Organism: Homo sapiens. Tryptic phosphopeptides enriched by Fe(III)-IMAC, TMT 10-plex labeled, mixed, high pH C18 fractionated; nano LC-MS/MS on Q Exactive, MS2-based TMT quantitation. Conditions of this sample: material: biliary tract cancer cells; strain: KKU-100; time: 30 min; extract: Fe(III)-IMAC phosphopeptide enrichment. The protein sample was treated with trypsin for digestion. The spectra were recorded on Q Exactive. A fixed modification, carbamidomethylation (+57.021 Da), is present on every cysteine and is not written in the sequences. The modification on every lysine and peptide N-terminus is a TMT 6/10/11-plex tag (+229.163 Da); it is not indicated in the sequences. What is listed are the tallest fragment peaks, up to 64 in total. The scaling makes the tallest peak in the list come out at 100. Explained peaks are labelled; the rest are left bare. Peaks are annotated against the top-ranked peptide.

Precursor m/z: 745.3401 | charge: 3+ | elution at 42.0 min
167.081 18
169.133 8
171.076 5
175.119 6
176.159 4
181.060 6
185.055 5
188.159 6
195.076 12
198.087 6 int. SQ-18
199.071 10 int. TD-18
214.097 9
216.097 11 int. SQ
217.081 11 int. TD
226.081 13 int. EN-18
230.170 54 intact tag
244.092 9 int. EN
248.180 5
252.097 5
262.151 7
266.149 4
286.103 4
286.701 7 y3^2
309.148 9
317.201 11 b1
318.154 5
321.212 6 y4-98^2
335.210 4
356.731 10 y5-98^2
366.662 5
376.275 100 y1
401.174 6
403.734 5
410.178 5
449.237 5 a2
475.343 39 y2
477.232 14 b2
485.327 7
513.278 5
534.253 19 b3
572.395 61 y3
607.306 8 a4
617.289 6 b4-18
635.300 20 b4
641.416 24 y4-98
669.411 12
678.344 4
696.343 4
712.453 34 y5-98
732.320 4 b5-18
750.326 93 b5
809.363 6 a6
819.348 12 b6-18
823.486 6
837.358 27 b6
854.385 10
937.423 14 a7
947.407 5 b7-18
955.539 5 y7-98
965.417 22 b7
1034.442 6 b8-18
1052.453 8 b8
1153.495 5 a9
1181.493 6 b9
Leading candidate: SCGTDSQSENEAS(+79.97)PVK (0.99)
PTMs: phosphorylation on S13
Calculated mass: 2232.9976 Da
Error: +0.4 ppm
Share of listed intensity explained: 78%
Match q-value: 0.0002
From protein: AN1-type zinc finger protein 3 (ZFAND3, Q9H8U3)
Species: Homo sapiens
Neutral mass: 2232.998 Da
Residues whose order the peaks leave open: N10-S13